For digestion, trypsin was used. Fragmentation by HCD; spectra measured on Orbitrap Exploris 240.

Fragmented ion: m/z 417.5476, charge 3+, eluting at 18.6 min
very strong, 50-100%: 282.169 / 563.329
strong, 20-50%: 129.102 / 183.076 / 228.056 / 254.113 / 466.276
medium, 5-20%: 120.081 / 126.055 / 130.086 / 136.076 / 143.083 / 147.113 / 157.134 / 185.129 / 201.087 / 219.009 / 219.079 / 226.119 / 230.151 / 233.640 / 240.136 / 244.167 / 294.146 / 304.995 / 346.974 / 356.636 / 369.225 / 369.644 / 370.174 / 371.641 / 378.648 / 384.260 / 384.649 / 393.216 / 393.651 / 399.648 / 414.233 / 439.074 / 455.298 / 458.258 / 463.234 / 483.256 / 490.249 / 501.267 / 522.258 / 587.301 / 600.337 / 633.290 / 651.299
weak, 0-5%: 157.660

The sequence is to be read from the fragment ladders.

The precursor sits at m/z 417.5476 with charge 3+, so the neutral mass is 1249.621 Da.

Series: y; read from: C-terminus; start: water plus a proton (19.018):
y1 147.113: +128.095 = K
y2 294.146: +147.033 = M(+15.99)
y3 393.216: +99.070 = V
y4 522.258: +129.042 = E
y5 651.299: +129.041 = E
Subtracting the last y ion from MH+: 599.33 = a stretch that the mass alone does not identify

b fragments, read from the N-terminus, starting with one proton (1.007):
b? 414.233: +413.226 = a stretch that the mass alone does not identify
b? 501.267: +87.034 = S
b? 600.337: +99.070 = V

Sequence with mass gaps: [413.226 Da]SVEEVM[+15.9949]K.

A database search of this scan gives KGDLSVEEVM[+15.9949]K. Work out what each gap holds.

413.226 Da is KGDL, whose residues add up to 413.227.
Total: 1249.622 Da calculated, 1249.621 Da from the precursor.

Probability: 0.99
Ions assigned:
y1-H2O 129.10
b5 501.27
y1 147.11
b5-H2O 483.26
y5 651.30
y5-CH4SO 587.30
y4 522.26
y3 393.22
b4 414.23
y2-CH4SO 230.15
b6 600.34
y2 294.15
y5-H2O 633.29
y1-NH3 130.09
y4-CH4SO 458.26